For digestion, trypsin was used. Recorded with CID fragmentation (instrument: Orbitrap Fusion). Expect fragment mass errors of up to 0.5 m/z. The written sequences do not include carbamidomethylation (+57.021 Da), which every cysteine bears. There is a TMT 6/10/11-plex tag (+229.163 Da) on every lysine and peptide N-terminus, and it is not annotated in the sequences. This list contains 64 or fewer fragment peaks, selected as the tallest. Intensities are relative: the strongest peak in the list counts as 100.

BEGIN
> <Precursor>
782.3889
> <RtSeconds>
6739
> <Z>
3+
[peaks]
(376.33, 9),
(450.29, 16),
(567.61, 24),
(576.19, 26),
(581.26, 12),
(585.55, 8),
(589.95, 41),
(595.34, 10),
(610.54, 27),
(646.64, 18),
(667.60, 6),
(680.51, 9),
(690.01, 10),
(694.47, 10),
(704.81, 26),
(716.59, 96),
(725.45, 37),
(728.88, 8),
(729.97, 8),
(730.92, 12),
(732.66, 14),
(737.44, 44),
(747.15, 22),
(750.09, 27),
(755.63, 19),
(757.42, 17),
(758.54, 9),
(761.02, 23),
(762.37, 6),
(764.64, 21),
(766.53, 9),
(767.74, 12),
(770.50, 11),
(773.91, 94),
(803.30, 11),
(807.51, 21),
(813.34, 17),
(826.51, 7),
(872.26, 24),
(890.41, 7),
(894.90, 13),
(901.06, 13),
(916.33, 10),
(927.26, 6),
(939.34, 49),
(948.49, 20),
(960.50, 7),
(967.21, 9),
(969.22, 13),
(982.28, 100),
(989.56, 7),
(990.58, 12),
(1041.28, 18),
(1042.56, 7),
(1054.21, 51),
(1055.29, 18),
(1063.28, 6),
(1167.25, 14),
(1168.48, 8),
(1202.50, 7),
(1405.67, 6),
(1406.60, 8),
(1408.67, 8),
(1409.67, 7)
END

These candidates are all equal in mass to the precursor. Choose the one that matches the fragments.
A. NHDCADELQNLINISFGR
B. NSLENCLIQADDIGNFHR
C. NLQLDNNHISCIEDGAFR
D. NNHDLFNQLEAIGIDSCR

NLQLDNNHISCIEDGAFR, listed as C.

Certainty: 99%
Explained peaks: 450.29 [y4], 589.95 [b8^2], 646.64 [b9^2], 690.01 [b10^2], 766.53 [y13^2], 813.34 [b5], 826.51 [b12^2], 927.26 [b6], 939.34 [b14-18^2], 948.49 [b14^2], 967.21 [y8], 1041.28 [b7], 1054.21 [y9], 1055.29 [y9 iso1], 1167.25 [y10]